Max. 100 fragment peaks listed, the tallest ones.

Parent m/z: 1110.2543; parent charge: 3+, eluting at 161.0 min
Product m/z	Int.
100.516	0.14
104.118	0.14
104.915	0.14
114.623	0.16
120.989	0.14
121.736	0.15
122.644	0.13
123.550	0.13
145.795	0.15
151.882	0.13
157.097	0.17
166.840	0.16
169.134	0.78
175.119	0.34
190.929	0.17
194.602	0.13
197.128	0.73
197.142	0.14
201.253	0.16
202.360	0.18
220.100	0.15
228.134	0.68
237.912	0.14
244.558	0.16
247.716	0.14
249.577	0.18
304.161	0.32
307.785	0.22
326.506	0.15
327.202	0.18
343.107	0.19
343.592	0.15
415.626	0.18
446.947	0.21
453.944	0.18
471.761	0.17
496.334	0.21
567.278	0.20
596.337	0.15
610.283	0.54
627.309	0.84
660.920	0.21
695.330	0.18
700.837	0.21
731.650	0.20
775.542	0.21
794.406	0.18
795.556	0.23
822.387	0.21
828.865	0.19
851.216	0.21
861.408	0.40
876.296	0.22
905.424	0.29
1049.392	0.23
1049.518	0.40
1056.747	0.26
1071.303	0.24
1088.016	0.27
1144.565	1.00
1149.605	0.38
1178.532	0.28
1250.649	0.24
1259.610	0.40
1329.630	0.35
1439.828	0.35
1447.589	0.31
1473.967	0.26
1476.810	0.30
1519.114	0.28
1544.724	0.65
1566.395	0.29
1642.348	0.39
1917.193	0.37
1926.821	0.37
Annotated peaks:
ion	m/z
y1 +R	175.119
y2 +E	304.161
y5 +PPE	627.309
y7 +SF	861.408
y10 +PSV	1144.565
y12 +AN	1329.630
y14 +SQ	1544.724
b2 +LN	228.134
b3 +V	327.202
b11	1049.518
y5-NH3	610.283
internal PVISQA	596.337
First choice: LNVPVMGGHSGVTIIPVISQANPSVSFPPEER
ID confidence: high
Calculated monoisotopic mass: 3327.7285 Da; Explained intensity: 29%; Bonds covered: 10 of 31; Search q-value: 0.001; Protein: Malate dehydrogenase (MGAL_10B042068, A0A8B6C2Y2); Position in protein: 196-227; Observed mass: 3327.741 Da

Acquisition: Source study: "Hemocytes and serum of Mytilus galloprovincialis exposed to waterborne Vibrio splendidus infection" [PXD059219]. Species of origin: Mytilus galloprovincialis. Hemolymph pools centrifuged into hemocytes and serum; urea/thiourea/CHAPS lysis, acetone precipitation, TCEP/IAA, trypsin digestion; TMT-10plex labelling (5 control, 5 infected), high-pH reversed-phase fractionation into 8 fractions; nanoLC-MS/MS on LTQ-Orbitrap Elite. Sample details: run type: fraction series; material: hemocytes; tmt mix: 5 control and 5 Vibrio splendidus infected pools; fraction: high pH fraction 6. Enzymatic digestion was performed using trypsin. Spectra from LTQ Orbitrap Elite.